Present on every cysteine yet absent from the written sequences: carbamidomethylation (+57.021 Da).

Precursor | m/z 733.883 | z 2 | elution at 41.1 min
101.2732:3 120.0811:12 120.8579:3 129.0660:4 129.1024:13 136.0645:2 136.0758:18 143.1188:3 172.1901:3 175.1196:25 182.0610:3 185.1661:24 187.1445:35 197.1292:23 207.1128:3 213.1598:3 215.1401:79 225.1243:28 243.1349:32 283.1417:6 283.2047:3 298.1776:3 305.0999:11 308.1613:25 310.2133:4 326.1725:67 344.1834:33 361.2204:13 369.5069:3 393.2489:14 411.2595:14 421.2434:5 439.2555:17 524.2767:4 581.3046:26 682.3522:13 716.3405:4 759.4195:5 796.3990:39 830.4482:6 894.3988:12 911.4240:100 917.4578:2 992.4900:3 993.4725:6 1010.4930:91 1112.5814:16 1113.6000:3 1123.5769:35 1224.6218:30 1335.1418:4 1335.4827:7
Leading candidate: ELTLVDNTGYSVR (very high, 99%)
Molecular formula: C63H103N17O23; Matched intensity: 74%; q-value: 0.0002; Protein: Replication protein A subunit (SMACR_03113, A0A8S9A2D6); Location: 336-348; Taxon: Sordaria macrospora; Precursor neutral mass: 1465.751 Da; Residues whose order the peaks leave open: E1-L2, G9-Y10, S11-V12
What each peak is:
ion	m/z
imm. Y	136.0758
y1	175.1196
int. LV-CO	185.1661
int. LV	213.1598
a2	215.1401
b2-H2O	225.1243
b2	243.1349
b3-H2O	326.1725
b3	344.1834
y3	361.2204
b4-H2O	439.2555
y5	581.3046
y6	682.3522
y7	796.3990
y8-NH3	894.3988
y8	911.4240
y9-H2O	992.4900
y9-NH3	993.4725
y9	1010.4930
y10	1123.5769
y11	1224.6218

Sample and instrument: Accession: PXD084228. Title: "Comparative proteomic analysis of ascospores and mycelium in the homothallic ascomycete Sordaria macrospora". The biological material was derived from Sordaria macrospora. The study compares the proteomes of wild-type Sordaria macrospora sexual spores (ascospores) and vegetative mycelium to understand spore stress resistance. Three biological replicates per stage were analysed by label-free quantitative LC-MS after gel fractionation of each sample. Sample details: genotype: wild type; medium: SWG medium. Digestion enzyme: trypsin. Mass spectrometer: Q Exactive HF. Fragmentation method: HCD.